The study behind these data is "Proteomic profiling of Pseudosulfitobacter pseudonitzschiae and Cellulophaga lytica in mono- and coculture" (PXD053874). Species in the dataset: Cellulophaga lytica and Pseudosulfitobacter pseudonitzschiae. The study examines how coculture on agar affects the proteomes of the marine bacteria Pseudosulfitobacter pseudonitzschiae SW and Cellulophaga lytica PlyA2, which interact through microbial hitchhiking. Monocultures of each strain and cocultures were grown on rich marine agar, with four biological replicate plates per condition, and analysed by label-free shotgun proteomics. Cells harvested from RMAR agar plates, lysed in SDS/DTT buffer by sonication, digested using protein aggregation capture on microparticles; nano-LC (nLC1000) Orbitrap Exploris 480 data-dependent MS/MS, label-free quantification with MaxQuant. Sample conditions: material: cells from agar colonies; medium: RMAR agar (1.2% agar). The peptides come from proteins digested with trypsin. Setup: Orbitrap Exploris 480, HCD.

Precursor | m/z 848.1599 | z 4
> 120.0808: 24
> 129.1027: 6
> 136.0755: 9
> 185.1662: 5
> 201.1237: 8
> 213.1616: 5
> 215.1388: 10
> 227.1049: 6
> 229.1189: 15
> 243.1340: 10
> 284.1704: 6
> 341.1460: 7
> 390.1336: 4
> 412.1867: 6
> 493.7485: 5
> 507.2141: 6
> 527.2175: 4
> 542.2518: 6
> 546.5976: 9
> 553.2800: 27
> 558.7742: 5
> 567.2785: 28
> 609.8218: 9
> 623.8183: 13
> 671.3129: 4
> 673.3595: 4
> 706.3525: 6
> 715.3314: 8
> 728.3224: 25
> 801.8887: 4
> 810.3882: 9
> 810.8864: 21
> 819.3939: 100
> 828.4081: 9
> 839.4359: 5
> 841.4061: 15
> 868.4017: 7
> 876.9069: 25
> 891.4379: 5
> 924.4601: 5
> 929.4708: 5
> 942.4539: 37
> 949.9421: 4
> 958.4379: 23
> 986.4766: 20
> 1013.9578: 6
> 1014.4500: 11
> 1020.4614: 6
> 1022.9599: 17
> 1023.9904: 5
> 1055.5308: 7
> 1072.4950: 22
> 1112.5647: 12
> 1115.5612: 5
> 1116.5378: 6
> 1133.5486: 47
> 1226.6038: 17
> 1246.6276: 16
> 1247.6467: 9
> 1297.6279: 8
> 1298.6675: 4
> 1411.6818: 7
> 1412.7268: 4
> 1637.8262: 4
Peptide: IEDDKNITGFIVEYDPENANGITLGEEEHK - secure, 99%
Mods: none | Elemental formula: C147H225N37O55 | Monoisotopic mass: 3388.5947 Da | Error: +4.7 ppm | Residues whose order the peaks leave open: I1-E2, D3-N6, P16-E17, G25-E26, H29-K30
Annotated peaks: 120.0808 (Imm-F), 129.1027 (y1-H2O), 136.0755 (Imm-Y), 185.1662 (internal IV-CO), 201.1237 (internal VE-CO), 213.1616 (internal IV), 215.1388 (a2), 227.1049 (internal PE), 229.1189 (internal VE), 243.1340 (b2), 284.1704 (y2), 341.1460 (internal PEN), 493.7485 (b9²⁺), 542.2518 (y4), 546.5976 (y15³⁺), 558.7742 (b10-NH3²⁺), 567.2785 (b10²⁺), 623.8183 (b11²⁺), 673.3595 (b12²⁺), 706.3525 (y13²⁺), 715.3314 (b6), 728.3224 (y6), 810.3882 (b7-H2O), 810.8864 (b14-NH3²⁺), 819.3939 (b14²⁺), 828.4081 (b7), 841.4061 (y7), 868.4017 (b15-NH3²⁺), 876.9069 (b15²⁺), 924.4601 (y8-H2O), 929.4708 (b8), 942.4539 (y8), 949.9421 (y17-NH3²⁺), 958.4379 (y17²⁺), 986.4766 (b9), 1013.9578 (y18-H2O²⁺), 1014.4500 (y18-NH3²⁺), 1022.9599 (y18²⁺), 1055.5308 (y9), 1072.4950 (y19²⁺), 1112.5647 (y10), 1116.5378 (b10-NH3), 1133.5486 (b10), 1226.6038 (y11), 1246.6276 (b11), 1297.6279 (y12), 1411.6818 (y13), 1637.8262 (b14)